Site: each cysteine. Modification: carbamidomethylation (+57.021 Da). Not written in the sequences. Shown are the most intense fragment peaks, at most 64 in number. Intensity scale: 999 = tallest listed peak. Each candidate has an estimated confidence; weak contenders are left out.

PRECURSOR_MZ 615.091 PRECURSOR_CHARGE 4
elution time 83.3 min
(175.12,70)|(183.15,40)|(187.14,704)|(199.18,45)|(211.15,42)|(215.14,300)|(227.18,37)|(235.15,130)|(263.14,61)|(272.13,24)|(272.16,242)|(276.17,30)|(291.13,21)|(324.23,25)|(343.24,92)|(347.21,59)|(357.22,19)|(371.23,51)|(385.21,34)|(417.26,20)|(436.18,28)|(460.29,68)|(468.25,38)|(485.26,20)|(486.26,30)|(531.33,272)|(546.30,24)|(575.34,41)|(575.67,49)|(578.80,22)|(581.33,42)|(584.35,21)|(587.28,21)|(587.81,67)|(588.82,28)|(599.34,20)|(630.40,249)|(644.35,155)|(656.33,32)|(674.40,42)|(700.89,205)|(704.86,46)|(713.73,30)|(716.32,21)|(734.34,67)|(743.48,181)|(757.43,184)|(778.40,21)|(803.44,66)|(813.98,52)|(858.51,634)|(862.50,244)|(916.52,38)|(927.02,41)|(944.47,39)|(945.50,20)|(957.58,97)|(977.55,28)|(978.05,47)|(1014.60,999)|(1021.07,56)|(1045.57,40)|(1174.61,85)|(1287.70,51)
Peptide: VYGPSTEPLLLLEEIEKENKR (prob. 0.99)
Theoretical neutral mass: 2456.3163 Da; Share of listed intensity explained: 30%; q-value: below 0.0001; Source protein: NEDD4-binding protein 1 (N4BP1, O75113); Residues: 370-390; Precursor neutral mass: 2456.335 Da
Ion assignments: y1 175.12; y3 417.26; y4 546.30; y5 674.40; y6 803.44; y7 916.52; y8 1045.57; y9 1174.61; y9^2 587.81; y10 1287.70; y10^2 644.35; y11^2 700.89; y12^2 757.43; y13^2 813.98; y14^2 862.50; y14^3 575.34; y15^2 927.02; y16^2 977.55; y17^2 1021.07; b2 263.14; b7 734.34; b9 944.47; y9-H2O^2 578.80; b6-H2O 587.28; b7-H2O 716.32; a2 235.15; internal PLL 324.23; internal LLEE 485.26; y14^3 iso1 575.67; y16^2 iso1 978.05
Likely co-fragmented peptide: TLGVDLVALATR, charge 2, m/z 614.87; its peaks: b2 215.14; b3 272.16; y2 276.17; y3 347.21; b4 371.23; y4 460.29; b5 486.26; y5 531.33; b6 599.34; y6 630.40; y7 743.48; y8 858.51; y9 957.58; y10 1014.60

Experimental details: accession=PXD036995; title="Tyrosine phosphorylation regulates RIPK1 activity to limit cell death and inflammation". Source organism: Homo sapiens. Anti-Flag immunoprecipitation of overexpressed Flag-RIPK1 from HEK293T cells, SDS-PAGE, gel band excision, reduction/alkylation, in-gel trypsin digestion; nanoLC (EASY-nLC 1000, C18, 60 min) on Orbitrap Fusion, data-dependent acquisition. Conditions of this sample: strain: HEK293T; material: cells; genotype: overexpression of Flag-tagged human RIPK1; treatment: anti-Flag pull-down of Flag-RIPK1; extract: anti-Flag immunoprecipitate, in-gel tryptic digest. Protease for the digest: trypsin. For these measurements the instrument was Orbitrap Fusion and fragmentation was done by HCD.